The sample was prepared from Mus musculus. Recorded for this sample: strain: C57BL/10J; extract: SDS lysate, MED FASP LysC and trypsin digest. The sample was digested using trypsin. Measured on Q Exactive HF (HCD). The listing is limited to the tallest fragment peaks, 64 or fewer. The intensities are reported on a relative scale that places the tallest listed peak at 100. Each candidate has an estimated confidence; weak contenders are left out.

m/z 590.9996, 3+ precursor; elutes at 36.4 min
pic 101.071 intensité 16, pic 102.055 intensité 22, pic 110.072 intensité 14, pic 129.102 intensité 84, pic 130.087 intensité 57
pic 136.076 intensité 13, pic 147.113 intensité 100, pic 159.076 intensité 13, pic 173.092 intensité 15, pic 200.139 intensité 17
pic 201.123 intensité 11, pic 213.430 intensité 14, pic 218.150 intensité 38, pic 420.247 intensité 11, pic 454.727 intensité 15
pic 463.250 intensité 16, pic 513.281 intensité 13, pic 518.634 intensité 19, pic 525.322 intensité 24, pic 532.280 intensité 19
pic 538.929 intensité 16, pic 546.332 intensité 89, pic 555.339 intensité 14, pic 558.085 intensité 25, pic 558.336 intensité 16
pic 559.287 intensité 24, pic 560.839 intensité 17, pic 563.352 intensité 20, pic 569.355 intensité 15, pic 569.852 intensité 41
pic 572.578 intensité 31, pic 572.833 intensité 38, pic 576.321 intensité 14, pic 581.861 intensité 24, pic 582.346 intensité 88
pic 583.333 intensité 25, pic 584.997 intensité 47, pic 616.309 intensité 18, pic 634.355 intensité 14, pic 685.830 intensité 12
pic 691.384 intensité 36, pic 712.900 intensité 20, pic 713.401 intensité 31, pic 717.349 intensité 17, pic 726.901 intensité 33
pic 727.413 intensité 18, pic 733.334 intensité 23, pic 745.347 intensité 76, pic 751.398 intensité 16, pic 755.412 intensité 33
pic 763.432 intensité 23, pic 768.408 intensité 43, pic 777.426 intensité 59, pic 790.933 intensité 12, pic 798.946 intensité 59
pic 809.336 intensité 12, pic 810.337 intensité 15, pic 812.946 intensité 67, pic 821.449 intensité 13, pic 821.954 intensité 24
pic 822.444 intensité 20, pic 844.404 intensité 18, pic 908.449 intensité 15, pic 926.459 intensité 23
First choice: LRNEVTVLRGENATAK (prob. 0.99)
Monoisotopic mass: 1769.9748 Da; Mass error: +1.2 ppm; Explained intensity: 39%; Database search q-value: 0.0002; Species: Mus musculus; Observed mass: 1769.977 Da; Residues the ladder does not order: L1-R2, N3-E4, V5-T6, V7-E11
Annotation:
pic 101.071 intensité 16 = unassigned, pic 102.055 intensité 22 = immonium E, pic 110.072 intensité 14 = unassigned, pic 129.102 intensité 84 = y1-H2O, pic 130.087 intensité 57 = y1-NH3
pic 136.076 intensité 13 = unassigned, pic 147.113 intensité 100 = y1, pic 159.076 intensité 13 = unassigned, pic 173.092 intensité 15 = unassigned, pic 200.139 intensité 17 = y2-H2O
pic 201.123 intensité 11 = y2-NH3, pic 213.430 intensité 14 = unassigned, pic 218.150 intensité 38 = y2, pic 420.247 intensité 11 = unassigned, pic 454.727 intensité 15 = unassigned
pic 463.250 intensité 16 = unassigned, pic 513.281 intensité 13 = b4, pic 518.634 intensité 19 = unassigned, pic 525.322 intensité 24 = unassigned, pic 532.280 intensité 19 = unassigned
pic 538.929 intensité 16 = unassigned, pic 546.332 intensité 89 = unassigned, pic 555.339 intensité 14 = unassigned, pic 558.085 intensité 25 = unassigned, pic 558.336 intensité 16 = unassigned
pic 559.287 intensité 24 = unassigned, pic 560.839 intensité 17 = b10-H2O^2, pic 563.352 intensité 20 = unassigned, pic 569.355 intensité 15 = unassigned, pic 569.852 intensité 41 = unassigned
pic 572.578 intensité 31 = unassigned, pic 572.833 intensité 38 = unassigned, pic 576.321 intensité 14 = unassigned, pic 581.861 intensité 24 = unassigned, pic 582.346 intensité 88 = unassigned
pic 583.333 intensité 25 = unassigned, pic 584.997 intensité 47 = precursor-H2O^3, pic 616.309 intensité 18 = unassigned, pic 634.355 intensité 14 = b11^2, pic 685.830 intensité 12 = unassigned
pic 691.384 intensité 36 = b12^2, pic 712.900 intensité 20 = unassigned, pic 713.401 intensité 31 = b6, pic 717.349 intensité 17 = unassigned, pic 726.901 intensité 33 = b13^2
pic 727.413 intensité 18 = unassigned, pic 733.334 intensité 23 = unassigned, pic 745.347 intensité 76 = unassigned, pic 751.398 intensité 16 = y14^2, pic 755.412 intensité 33 = unassigned
pic 763.432 intensité 23 = unassigned, pic 768.408 intensité 43 = b14-H2O^2, pic 777.426 intensité 59 = b14^2, pic 790.933 intensité 12 = unassigned, pic 798.946 intensité 59 = unassigned
pic 809.336 intensité 12 = unassigned, pic 810.337 intensité 15 = unassigned, pic 812.946 intensité 67 = b15^2, pic 821.449 intensité 13 = unassigned, pic 821.954 intensité 24 = unassigned
pic 822.444 intensité 20 = unassigned, pic 844.404 intensité 18 = unassigned, pic 908.449 intensité 15 = unassigned, pic 926.459 intensité 23 = unassigned